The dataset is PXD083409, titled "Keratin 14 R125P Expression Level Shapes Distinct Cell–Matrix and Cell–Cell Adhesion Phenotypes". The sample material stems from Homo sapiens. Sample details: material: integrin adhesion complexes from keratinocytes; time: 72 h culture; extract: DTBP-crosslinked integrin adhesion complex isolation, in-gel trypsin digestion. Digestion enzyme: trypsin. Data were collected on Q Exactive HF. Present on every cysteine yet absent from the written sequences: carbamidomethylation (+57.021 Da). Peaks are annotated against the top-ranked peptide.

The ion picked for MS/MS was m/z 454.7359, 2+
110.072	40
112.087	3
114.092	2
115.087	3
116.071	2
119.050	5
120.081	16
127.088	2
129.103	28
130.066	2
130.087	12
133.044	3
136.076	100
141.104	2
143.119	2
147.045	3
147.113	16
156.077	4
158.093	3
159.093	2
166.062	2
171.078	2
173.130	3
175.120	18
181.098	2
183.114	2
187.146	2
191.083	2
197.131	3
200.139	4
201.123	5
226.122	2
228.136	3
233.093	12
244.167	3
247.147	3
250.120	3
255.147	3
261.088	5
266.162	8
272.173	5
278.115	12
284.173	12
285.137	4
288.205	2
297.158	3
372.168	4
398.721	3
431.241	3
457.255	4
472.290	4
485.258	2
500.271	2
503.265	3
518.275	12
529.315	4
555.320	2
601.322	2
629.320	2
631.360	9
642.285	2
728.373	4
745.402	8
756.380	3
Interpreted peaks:
y1 147.11
y2 284.17
y3 431.24
y4 518.28
y5 631.36
y6 745.40
b2 278.12
y1-18 129.10
y1-17 130.09
y2-18 266.16
y6-17 728.37
b2-17 261.09
a2 250.12
internal IS-28 173.13
internal IS-18 183.11
internal NI-28 200.14
internal IS 201.12
internal NI 228.14
internal FH 285.14
internal SFH 372.17
imm H 110.07
imm F 120.08
imm Y 136.08
First choice: YNISFHK (confident)
Chemical formula: C43H61N11O11
Calculated monoisotopic mass: 907.4552 Da
Error: +2.2 ppm
Matched intensity: 70%
Source protein: Carbohydrate sulfotransferase 11 (CHST11, Q9NPF2)
Protein's organism: Homo sapiens
Stretches of unproven order: none